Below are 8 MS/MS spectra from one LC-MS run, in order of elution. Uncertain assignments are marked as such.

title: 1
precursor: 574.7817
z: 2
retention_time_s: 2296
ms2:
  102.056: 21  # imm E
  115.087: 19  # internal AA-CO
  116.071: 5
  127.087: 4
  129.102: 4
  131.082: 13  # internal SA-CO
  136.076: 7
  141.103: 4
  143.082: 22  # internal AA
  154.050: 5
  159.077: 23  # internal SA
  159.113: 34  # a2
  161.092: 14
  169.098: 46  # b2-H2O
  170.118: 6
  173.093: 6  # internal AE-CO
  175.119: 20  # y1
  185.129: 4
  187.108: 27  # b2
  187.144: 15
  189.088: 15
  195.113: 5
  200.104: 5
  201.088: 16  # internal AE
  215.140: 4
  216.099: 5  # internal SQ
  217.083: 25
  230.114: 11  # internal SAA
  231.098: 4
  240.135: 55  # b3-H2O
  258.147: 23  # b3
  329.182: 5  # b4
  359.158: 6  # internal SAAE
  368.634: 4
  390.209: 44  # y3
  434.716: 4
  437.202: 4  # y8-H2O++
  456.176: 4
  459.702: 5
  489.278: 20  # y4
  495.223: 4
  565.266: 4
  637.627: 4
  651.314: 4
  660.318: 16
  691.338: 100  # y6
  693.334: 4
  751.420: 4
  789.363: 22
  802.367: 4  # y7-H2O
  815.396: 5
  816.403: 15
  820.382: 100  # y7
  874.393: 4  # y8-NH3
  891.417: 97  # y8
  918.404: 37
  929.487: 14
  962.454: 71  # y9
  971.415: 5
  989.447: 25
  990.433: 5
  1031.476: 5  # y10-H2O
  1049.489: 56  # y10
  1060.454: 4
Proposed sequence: VSAAEDSVSQR
Estimated probability: 99%
Could also be: none
Chemical formula: C45H77N15O20; Protein's organism: Homo sapiens

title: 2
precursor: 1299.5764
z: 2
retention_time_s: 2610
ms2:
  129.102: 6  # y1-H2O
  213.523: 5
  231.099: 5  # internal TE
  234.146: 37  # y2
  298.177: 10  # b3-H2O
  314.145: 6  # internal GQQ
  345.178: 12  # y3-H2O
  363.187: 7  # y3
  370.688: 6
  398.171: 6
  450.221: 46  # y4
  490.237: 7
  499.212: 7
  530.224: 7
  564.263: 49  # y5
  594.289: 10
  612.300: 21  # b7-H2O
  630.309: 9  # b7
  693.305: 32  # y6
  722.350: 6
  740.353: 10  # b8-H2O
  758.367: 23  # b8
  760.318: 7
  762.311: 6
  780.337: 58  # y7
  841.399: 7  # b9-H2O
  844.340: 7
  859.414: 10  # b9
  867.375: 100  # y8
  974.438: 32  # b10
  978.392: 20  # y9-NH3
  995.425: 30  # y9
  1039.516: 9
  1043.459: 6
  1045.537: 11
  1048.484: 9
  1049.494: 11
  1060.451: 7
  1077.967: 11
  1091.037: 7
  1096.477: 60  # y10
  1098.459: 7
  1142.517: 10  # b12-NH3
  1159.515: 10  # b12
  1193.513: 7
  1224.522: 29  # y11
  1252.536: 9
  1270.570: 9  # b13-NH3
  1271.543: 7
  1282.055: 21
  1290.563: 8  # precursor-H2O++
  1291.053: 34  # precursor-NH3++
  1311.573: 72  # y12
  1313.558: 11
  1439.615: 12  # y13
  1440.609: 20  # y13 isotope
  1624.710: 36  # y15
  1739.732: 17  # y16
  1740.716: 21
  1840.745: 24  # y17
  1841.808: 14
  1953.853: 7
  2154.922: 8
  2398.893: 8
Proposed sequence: LTTEGGAQTDGQQSQTQSSENSESK
Estimated probability: 99%
Could also be: none
Chemical formula: C100H164N32O49; Protein's organism: Homo sapiens

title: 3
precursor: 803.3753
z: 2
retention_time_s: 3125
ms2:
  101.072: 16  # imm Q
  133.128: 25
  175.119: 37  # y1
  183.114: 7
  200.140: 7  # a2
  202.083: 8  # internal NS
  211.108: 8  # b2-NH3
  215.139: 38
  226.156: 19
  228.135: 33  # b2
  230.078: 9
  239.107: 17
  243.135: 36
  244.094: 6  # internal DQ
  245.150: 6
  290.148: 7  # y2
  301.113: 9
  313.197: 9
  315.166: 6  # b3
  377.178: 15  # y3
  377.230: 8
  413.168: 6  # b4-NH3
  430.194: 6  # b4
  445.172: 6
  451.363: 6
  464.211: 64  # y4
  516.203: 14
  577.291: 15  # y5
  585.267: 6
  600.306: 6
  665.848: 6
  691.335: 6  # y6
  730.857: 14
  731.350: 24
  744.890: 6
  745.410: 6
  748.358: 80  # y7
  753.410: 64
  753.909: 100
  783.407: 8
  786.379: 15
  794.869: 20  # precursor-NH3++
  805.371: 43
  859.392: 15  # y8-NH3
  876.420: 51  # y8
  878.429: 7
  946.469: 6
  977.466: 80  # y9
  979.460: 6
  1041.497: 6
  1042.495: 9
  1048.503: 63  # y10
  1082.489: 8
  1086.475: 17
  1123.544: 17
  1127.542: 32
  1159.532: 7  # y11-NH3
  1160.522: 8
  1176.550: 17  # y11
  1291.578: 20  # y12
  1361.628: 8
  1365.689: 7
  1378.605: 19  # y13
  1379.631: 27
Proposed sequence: INSDQATQGNISSDR
Estimated probability: 99%
Could also be: none
Chemical formula: C62H104N22O28; Protein's organism: Homo sapiens

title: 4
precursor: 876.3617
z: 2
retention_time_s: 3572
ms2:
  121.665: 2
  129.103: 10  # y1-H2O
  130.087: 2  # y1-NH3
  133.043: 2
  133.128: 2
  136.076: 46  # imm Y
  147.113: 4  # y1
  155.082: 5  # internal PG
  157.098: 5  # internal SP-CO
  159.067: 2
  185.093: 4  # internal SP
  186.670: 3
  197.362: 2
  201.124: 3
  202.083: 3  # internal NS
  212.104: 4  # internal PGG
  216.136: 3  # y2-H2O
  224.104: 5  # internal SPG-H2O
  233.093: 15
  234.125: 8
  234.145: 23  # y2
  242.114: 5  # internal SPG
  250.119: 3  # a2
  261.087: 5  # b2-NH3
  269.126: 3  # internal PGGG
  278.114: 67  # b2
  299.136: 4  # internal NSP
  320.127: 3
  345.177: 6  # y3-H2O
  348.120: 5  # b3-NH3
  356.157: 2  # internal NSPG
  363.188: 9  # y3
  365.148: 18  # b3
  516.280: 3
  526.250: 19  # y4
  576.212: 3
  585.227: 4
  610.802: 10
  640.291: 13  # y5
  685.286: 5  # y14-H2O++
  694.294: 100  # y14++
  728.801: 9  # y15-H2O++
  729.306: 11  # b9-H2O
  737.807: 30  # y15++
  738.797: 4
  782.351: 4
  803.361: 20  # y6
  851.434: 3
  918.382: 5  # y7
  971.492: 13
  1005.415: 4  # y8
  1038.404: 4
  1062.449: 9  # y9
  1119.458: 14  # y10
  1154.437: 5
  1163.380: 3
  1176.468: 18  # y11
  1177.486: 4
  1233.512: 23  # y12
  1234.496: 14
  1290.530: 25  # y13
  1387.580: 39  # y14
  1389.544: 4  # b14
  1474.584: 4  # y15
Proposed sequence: YNSPGGGGGSDYNYESK
Estimated probability: 99%
Could also be: none
Chemical formula: C74H102N20O30; Protein's organism: Homo sapiens

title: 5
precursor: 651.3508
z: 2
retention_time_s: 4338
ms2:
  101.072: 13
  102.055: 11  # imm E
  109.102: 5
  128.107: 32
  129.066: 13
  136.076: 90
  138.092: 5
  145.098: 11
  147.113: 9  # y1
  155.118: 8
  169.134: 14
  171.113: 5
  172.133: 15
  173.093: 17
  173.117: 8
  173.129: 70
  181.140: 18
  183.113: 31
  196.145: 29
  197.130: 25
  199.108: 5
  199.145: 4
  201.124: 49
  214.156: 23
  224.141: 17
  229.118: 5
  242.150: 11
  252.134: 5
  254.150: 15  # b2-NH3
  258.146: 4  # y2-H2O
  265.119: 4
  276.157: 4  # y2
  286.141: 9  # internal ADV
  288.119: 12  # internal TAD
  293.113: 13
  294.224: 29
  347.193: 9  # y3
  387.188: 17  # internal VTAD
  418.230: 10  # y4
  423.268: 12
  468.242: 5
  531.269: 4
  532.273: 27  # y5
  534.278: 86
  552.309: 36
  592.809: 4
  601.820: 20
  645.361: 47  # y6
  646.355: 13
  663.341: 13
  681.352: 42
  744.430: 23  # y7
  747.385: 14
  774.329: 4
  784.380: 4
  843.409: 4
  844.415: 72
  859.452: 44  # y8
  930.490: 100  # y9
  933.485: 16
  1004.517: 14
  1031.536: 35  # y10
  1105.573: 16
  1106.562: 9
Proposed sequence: [Carbamyl]-KVTADVINAAEK
Estimated probability: 90%
Could also be: none
Chemical formula: C55H96N16O20; Protein's organism: Homo sapiens

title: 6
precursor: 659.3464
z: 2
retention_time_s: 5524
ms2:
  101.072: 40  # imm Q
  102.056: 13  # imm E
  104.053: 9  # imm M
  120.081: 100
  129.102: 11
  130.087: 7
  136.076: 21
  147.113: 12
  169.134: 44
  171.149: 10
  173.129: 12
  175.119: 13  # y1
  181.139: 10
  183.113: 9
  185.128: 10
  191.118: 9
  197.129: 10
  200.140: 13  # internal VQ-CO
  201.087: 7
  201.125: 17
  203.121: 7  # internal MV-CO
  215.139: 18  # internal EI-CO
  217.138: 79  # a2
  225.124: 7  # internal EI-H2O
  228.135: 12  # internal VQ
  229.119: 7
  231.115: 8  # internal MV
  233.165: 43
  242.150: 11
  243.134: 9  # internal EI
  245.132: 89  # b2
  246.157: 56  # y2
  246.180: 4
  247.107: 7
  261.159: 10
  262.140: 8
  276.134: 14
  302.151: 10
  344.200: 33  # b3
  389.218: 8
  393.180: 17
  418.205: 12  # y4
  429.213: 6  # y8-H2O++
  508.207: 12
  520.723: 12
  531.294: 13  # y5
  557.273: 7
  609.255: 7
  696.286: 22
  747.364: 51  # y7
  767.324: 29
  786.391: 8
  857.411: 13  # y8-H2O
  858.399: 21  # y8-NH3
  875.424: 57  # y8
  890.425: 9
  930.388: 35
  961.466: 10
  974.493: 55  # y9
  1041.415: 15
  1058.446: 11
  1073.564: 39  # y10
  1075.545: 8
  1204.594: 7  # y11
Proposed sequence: IMVVQSEIGDAR
Estimated probability: 99%
Could also be: none
Chemical formula: C55H96N16O19S; Protein's organism: Homo sapiens
Looks chimeric with: LFQYASTDMDK (2+), giving y1 147.113, b2 261.159, y2 262.140, b3 389.218, y3 393.180, y4 508.207, y5 609.255, y6 696.286, y7 767.324, y8 930.388, y9 1058.446

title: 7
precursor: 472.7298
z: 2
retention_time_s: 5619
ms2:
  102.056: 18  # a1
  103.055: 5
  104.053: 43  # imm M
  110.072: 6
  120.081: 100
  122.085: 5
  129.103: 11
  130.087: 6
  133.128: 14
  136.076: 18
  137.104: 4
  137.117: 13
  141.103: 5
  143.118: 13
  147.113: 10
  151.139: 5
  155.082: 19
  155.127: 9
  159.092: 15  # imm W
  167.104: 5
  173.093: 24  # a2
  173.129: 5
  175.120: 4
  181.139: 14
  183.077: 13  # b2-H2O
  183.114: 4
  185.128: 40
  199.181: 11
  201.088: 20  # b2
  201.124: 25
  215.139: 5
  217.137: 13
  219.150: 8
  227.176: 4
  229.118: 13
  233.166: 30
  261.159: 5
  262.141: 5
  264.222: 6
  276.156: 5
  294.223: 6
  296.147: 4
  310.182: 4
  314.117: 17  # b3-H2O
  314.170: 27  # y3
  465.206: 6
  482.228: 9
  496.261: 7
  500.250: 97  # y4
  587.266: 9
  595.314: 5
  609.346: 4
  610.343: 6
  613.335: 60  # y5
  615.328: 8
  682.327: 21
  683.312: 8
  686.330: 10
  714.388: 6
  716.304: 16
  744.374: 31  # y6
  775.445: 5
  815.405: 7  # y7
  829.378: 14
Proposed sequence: [Acetyl]-SAMLWPPT
Estimated probability: 60%
Could also be: YWLYGDK (15%)

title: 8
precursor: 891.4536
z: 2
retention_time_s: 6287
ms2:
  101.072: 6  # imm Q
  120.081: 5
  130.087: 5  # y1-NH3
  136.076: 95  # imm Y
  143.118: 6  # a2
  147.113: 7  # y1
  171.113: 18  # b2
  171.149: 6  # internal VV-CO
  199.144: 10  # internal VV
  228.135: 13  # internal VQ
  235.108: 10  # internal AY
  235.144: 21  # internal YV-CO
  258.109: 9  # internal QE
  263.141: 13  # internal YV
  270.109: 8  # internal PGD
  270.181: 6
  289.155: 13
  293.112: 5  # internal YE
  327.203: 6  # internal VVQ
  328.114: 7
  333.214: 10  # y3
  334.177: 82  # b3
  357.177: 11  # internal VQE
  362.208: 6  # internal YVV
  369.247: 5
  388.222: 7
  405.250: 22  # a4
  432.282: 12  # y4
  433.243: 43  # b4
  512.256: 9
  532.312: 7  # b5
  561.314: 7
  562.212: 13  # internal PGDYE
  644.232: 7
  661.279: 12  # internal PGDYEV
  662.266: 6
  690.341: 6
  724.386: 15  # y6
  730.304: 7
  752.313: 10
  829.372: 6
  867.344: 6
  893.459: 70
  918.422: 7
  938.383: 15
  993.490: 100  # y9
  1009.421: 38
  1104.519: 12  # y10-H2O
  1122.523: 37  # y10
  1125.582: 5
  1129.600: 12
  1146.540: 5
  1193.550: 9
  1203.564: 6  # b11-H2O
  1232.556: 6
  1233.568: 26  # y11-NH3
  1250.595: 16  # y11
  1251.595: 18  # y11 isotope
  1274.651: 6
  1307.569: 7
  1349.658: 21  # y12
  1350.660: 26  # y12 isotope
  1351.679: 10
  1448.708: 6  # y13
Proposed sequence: VAYVVQEPGDYEVSVK
Estimated probability: 99%
Could also be: none
Chemical formula: C81H124N18O27; Protein's organism: Homo sapiens

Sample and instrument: Source organism: Homo sapiens. Conditions of this sample: material: cultured cells; method: SILAC triplex (light, medium, heavy), Q Exactive HCD DDA; mixed cell types: embryonic stem cells, embryonic stem cell-derived MSC, bone marrow-derived MSC; extract: chromatin-bound protein fraction; fraction: 1. Fragmentation technique: HCD.